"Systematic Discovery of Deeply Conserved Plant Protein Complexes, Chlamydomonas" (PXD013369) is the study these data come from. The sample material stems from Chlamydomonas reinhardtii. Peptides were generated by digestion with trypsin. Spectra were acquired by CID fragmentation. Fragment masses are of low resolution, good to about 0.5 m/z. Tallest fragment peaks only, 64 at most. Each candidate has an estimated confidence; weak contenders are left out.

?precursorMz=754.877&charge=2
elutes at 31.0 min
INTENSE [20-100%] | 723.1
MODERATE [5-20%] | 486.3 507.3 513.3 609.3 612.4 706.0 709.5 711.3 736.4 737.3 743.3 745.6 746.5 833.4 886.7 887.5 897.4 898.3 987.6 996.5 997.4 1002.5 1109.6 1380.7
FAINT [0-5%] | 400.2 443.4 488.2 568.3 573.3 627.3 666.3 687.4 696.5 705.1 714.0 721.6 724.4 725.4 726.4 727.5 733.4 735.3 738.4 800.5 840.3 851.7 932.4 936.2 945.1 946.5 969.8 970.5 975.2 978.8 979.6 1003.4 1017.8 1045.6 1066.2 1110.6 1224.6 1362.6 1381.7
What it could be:
1) KGVDIVGMSDM[+15.9949]GGVK (confidence 0.99)
PTMs: oxidation on M11 | Molecular formula: C62H109N17O22S2 | Theoretical neutral mass: 1507.7375 Da | Share of listed intensity explained: 31% | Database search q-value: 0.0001 | Species: Chlamydomonas reinhardtii | Neutral mass: 1507.739 Da | Residues whose order the peaks leave open: G2-V3, M11-K15
Annotation:
  400.2 b4+
  507.3 y5+
  513.3 b5+
  612.4 b6+
  709.5 y7+
  745.6 precursor-H2O++
  800.5 b8+
  840.3 y8+
  887.5 b9+
  897.4 y9+
  898.3 y9+ isotope
  996.5 y10+
  997.4 y10+ isotope
  1002.5 b10+
  1003.4 b10+ isotope
  1109.6 y11+
  1110.6 y11+ isotope
  1224.6 y12+
  1380.7 y14+
  1381.7 y14+ isotope